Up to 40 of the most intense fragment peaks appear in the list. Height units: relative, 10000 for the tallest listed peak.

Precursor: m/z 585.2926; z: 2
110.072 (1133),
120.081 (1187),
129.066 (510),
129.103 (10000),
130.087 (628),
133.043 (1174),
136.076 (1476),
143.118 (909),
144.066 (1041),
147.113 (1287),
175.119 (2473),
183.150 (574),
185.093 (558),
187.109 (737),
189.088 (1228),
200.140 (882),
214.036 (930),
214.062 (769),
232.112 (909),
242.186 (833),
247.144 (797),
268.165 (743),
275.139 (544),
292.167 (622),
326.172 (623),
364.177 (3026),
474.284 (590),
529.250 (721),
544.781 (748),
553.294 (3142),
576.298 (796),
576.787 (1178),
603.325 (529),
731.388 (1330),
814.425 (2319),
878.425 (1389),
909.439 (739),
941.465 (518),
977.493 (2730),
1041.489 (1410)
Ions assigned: 175.119 y1 | 474.284 y3 | 603.325 y4 | 731.388 y5 | 878.425 y6 | 1041.489 y7 | 292.167 b2 | 814.425 y6-CH4SO | 977.493 y7-CH4SO | 275.139 b2-NH3 | 553.294 p-CH4SO²⁺ | 576.298 p-H2O²⁺ | 576.787 p-NH3²⁺ | 136.076 imm. Y
Matches:
* KYM[+15.9949]QELWR [99%]
Molecular formula: C53H80N14O14S; Calculated mass: 1168.5699 Da; Precursor mass error: +0.6 ppm; Cleavages seen: 6 of 7; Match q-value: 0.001; Protein match: Ribosomal protein L15 (rpl15, Q6DHS3); Protein's organism: Danio rerio; Termini: one end was not made by the enzyme; Residues the ladder does not order: L6-W7

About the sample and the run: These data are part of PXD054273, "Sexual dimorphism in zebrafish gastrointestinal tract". Derived from Danio rerio. Experimental condition: material: gastrointestinal tract. Enzymatic digestion was performed using trypsin. The instrument was Q Exactive HF, and the fragmentation method was HCD.